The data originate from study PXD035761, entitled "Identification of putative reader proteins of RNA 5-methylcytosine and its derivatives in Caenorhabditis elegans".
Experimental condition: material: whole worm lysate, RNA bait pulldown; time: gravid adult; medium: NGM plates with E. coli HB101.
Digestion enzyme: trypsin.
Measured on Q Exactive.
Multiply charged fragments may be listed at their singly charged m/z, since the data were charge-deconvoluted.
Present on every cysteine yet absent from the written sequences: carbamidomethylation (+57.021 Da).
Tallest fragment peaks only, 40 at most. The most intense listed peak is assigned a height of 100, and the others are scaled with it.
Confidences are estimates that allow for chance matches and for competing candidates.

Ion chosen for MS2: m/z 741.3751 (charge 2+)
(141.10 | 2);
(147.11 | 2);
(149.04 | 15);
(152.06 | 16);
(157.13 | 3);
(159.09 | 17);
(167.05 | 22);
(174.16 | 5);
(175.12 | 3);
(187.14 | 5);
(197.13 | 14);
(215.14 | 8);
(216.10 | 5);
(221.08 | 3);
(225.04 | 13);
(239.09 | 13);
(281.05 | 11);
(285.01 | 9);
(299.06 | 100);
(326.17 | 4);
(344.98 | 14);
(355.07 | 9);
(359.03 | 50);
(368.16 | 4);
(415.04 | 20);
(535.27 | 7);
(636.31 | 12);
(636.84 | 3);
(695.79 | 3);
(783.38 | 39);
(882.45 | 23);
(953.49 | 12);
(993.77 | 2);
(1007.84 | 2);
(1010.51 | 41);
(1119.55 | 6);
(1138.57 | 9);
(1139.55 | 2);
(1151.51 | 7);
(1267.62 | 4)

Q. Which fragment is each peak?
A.
175.12	y1
187.14	a2
197.13	b2-H2O
215.14	b2
326.17	b3-H2O
535.27	y4
636.31	y5
783.38	y6
882.45	y7
953.49	y8
1010.51	y9
1138.57	y10
1267.62	y11

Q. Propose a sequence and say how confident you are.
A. LTEQGAVFTSLCR
Confidence: 0.99